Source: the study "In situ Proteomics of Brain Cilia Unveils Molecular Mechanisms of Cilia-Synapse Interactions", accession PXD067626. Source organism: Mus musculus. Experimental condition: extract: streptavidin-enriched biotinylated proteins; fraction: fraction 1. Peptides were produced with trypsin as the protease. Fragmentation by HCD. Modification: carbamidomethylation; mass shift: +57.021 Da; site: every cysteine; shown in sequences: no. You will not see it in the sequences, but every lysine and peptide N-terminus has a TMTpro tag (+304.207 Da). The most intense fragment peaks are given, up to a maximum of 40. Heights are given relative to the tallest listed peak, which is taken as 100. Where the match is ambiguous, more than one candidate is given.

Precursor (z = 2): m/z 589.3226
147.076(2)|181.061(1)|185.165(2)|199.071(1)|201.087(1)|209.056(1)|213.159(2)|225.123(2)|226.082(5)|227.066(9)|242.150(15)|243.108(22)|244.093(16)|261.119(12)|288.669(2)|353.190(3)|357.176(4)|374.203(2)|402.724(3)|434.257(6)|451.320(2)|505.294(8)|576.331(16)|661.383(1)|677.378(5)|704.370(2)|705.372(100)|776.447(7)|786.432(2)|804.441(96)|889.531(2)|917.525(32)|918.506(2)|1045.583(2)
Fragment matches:
mz,ion
705.372,b4
804.441,b5
917.525,b6
243.108,y2-H2O
576.331,b3
244.093,y2-NH3
242.150,LQ internal
261.119,y2
505.294,b2
776.447,a5
434.257,b1
677.378,a4
357.176,y3-NH3
185.165,VL-CO internal
213.159,VL internal
889.531,a6
374.203,y3
786.432,b5-H2O
1045.583,b7
201.087,AE internal
Assignment: EAAEVLQN (99%)
Modified residues: only the fixed ones
Precursor error: -0.4 ppm
Explained intensity: 91%
Backbone bonds with an ion: 7 of 7
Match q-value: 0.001
Protein: NEDD8-conjugating enzyme Ubc12 (Ube2m, P61082)
Position in protein: 148-155
Observed mass: 1176.631 Da
Peptide ends: one end was not made by the enzyme
Residues whose order the peaks leave open: none